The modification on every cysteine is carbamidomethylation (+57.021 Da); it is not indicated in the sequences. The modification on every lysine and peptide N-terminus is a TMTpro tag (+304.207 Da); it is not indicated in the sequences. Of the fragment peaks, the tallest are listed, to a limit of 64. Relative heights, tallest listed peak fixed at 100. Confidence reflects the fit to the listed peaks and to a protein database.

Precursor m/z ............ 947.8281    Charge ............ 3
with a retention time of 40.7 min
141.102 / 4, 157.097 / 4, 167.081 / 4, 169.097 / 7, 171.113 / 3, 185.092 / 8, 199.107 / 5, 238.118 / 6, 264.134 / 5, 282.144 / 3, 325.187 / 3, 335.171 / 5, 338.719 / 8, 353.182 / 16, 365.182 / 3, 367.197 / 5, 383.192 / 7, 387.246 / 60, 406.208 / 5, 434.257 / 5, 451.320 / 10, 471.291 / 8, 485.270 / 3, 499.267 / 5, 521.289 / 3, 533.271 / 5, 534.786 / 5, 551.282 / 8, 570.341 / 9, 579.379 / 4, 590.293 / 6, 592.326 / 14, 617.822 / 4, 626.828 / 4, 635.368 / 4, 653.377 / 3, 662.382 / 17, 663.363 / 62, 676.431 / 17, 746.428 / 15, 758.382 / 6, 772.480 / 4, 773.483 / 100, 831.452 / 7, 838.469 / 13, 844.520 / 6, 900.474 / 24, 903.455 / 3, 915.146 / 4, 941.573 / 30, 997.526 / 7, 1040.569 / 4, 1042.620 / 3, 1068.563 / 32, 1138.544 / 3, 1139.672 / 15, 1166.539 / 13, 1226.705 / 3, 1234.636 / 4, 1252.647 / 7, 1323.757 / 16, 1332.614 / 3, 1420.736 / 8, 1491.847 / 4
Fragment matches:
y4: 773.48
b4: 663.36
y4^2: 387.25
b9-H3PO4: 1068.56
y6: 941.57
b7-H3PO4: 900.47
y3: 676.43
y10^2: 662.38
internal PAPS: 353.18
y10: 1323.76
y8: 1139.67
y12^2: 746.43
b3: 592.33
b9: 1166.54
y14^2: 838.47
y1: 451.32
y8^2: 570.34
b13-H3PO4: 1420.74
y3^2: 338.72
y6^2: 471.29
internal PS: 185.09
internal PAPSPT: 551.28
internal PSPT: 383.19
b11-H3PO4: 1252.65
b8-H3PO4: 997.53
b6: 831.45
internal AP: 169.10
y5: 844.52
internal PTPA: 367.20
b1: 434.26
internal PSP-H2O: 264.13
internal PT: 199.11
a4: 635.37
internal PS-CO: 157.10
y2: 579.38
y12: 1491.85
internal PS-H2O: 167.08
internal AP-CO: 141.10
y10-H2O^2: 653.38
y7: 1042.62
b11-H2O: 1332.61
y9: 1226.71
internal PSP: 282.14
a9: 1138.54
b2: 521.29
internal PT-CO: 171.11
Match: ESAAPAS[Phospho]PAPSPAPSPTPAPPQK, 99%
Modified residues: phosphorylation on S7; Formula: C111[13C]14H200N27[15N]4O41P; Calculated mass: 2840.4607 Da; Precursor error: +0.6 ppm; Intensity explained: 89%; Taxon: Homo sapiens

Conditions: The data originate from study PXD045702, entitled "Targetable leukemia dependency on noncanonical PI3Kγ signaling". The sample material stems from Homo sapiens. The study examines the dependency of acute leukemia cells on noncanonical PI3Kγ signaling, including PAK1 as a substrate, and the effects of the PI3Kγ inhibitor eganelisib. These runs are two injections of one TMTpro-18plex multiplexed phosphopeptide-enriched sample, so the conditions are mixed within each run. Proteins were cut into peptides with trypsin. Peptides were fragmented with HCD and the spectra were recorded on Orbitrap Fusion Lumos.